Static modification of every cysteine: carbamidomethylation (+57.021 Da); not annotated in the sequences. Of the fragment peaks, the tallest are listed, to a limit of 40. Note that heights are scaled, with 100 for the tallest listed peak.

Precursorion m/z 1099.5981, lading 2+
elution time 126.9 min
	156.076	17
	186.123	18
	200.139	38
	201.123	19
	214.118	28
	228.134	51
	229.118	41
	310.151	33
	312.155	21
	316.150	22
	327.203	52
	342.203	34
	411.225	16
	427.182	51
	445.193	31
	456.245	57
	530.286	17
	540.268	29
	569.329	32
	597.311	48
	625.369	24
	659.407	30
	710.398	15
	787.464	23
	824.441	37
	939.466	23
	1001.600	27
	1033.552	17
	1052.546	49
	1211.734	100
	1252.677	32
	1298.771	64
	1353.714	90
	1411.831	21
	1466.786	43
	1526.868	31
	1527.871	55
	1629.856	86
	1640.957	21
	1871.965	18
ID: NLVEIYLTSIIDNLHNAQK
Assignment confidence: firm
Chemical formula: C98H160N26O31 | Intensity explained: 53% | Backbone bonds with an ion: 13 of 18 | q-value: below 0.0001 | Precursor neutral mass: 2197.182 Da | Residues the ladder does not order: N1-L2, H15-K19
Assignments: y5 (597.311), y6 (710.398), y7 (824.441), y8 (939.466), y9 (1052.546), y11 (1252.677), y12 (1353.714), y13 (1466.786), y14 (1629.856), y16 (1871.965), b2 (228.134), b3 (327.203), b4 (456.245), b5 (569.329), b9 (1033.552), a2 (200.139), internal SI (201.123), internal VE (229.118), internal LVE (342.203)
Probable co-eluting peptide: ESLDLIDLSPITIQGQLTIK, charge 2, m/z 1099.12; its peaks: b4 (445.193), y6 (659.407), y7 (787.464), y9 (1001.600), y11 (1211.734), y12 (1298.771)

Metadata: Organism of origin: Staphylococcus aureus. The digesting enzyme was trypsin. Instrument used: Orbitrap Fusion Lumos.